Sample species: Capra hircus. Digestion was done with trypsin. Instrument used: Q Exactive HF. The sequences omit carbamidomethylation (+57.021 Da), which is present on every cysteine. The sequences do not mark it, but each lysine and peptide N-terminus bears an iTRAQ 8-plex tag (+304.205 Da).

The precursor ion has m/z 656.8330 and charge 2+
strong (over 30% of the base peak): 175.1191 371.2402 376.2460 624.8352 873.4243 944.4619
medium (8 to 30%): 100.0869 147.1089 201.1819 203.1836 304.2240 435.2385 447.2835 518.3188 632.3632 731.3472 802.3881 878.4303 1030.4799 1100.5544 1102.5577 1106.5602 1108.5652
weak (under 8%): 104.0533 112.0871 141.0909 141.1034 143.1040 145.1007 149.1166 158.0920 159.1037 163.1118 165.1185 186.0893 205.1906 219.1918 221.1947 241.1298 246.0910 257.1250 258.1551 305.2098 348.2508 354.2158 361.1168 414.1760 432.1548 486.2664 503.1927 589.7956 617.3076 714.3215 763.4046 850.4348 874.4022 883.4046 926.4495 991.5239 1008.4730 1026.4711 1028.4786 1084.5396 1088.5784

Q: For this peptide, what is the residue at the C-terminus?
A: Arginine, written R.

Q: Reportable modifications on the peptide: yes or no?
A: Yep: oxidation on M8.

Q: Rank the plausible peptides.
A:
1. AAANMDLM(ox)R, near certain, 99%

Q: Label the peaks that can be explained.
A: imm(M) at 104.0533, imm(R-NH3) at 112.0871, y1-NH3 at 158.0920, y1 at 175.1191, internal AAN at 257.1250, y2-CH4SO at 258.1551, intact tag at 305.2098, a1 at 348.2508, internal NMD at 361.1168, y3-CH4SO at 371.2402, b1 at 376.2460, internal ANMD at 432.1548, y3 at 435.2385, b2 at 447.2835, y4-CH4SO at 486.2664, b3 at 518.3188, y5-CH4SO at 617.3076, parent-CH4SO²⁺ at 624.8352, b4 at 632.3632, y6-CH4SO at 731.3472, b5 at 763.4046, y7-CH4SO at 802.3881, a6 at 850.4348, y8-CH4SO at 873.4243, b6 at 878.4303, b7 at 991.5239

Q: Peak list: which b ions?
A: b1, b2, b3, b4, b5, b6 and b7.

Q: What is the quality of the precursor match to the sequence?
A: Calculated m/z 656.8364 implies an error of -5.1 ppm.

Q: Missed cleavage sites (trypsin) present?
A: No.